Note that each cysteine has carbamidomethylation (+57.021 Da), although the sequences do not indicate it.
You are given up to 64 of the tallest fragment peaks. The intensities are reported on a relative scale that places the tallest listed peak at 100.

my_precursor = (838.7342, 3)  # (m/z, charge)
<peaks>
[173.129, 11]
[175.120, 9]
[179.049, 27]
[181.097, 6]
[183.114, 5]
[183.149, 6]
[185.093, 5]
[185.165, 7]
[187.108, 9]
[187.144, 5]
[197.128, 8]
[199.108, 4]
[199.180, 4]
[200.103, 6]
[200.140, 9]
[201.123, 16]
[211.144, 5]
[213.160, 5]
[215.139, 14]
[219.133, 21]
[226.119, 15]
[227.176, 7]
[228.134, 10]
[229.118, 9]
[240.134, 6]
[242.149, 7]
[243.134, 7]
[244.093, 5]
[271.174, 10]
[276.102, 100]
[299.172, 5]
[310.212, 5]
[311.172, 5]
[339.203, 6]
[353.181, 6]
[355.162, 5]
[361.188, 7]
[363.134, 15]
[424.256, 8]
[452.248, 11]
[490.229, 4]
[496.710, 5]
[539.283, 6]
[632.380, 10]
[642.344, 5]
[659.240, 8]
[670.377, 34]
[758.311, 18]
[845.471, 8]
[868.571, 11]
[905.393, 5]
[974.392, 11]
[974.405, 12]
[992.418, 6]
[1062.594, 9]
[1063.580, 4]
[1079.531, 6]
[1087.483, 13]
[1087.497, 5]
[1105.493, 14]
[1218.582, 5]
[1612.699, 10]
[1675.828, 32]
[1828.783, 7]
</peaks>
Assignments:
  179.049 y1 +C
  276.102 y2 +P
  363.134 y3 +S
  361.188 b3 +VFN
  1612.699 b13
Top hit: VFNFCSQETVREDVLLTLSPC - 90%
Modifications: only the fixed ones; Chemical formula: C109H172N28O36S2; Calculated monoisotopic mass: 2513.1930 Da; Precursor mass error: -4.9 ppm; Intensity explained: 23%; Bond coverage: 5 of 20; Protein's organism: Mus musculus

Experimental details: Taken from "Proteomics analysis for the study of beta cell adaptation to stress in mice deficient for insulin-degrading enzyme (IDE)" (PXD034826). The sample material stems from Mus musculus. Sample details: strain: NOD; material: pancreatic islets. Digestion protease: trypsin. Instrument = timsTOF. Where isotope peaks gave a fragment's charge, it was converted to its singly charged m/z.